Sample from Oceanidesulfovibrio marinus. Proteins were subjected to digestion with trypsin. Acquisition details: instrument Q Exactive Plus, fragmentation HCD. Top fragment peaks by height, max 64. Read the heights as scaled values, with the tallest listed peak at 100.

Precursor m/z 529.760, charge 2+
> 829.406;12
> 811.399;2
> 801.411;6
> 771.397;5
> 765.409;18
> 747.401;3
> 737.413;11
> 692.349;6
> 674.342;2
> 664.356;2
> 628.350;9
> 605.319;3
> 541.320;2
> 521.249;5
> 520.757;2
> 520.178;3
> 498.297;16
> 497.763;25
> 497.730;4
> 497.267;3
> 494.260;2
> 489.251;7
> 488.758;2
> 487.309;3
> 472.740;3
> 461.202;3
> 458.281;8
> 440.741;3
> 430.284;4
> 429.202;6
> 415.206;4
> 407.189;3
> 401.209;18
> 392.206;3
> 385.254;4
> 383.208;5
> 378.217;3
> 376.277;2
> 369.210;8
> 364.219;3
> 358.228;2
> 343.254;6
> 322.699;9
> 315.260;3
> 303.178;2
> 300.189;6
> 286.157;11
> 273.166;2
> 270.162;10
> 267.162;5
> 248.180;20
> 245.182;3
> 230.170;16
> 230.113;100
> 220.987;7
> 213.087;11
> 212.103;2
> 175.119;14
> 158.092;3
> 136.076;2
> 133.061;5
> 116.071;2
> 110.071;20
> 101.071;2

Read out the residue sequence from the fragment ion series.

Since the precursor at m/z 529.760 has charge 2+, its neutral mass is 1057.505 Da.

b-ion series, N-terminus onward, starting at 1.007 (a proton):
b1 343.254: +342.247 = L/I with the terminal +229.16
b2 458.281: +115.027 = D
b3 605.319: +147.038 = M(+15.99)
b4 692.349: +87.030 = S
b5 829.406: +137.057 = H
Interval from the last b ion to the full peptide (MH+ less H2O): 211.10 = a gap that fits N + P (order open)

Partial sequence: [+229.1629]-LDM[+15.9949]SH[211.10]. Each L may be isoleucine.

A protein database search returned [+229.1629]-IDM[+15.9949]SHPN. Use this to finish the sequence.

Gap 211.10 -> PN (211.096)
The peptide's calculated mass is 1057.507 Da.

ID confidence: firm
Fragment ions: 230.113 = y2, 497.763 = p-CH4SO++, 110.071 = imm H, 765.409 = b5-CH4SO, 230.170 = whole tag, 829.406 = b5, 213.087 = y2-NH3, 628.350 = b4-CH4SO, 458.281 = b2, 692.349 = b4, 801.411 = a5, 343.254 = b1, 521.249 = p-NH3++, 133.061 = y1, 415.206 = b5++, 430.284 = a2, 605.319 = b3, 315.260 = a1, 541.320 = b3-CH4SO, 664.356 = a4, 212.103 = y2-H2O, 811.399 = b5-H2O, 520.757 = p-H2O++, 674.342 = b4-H2O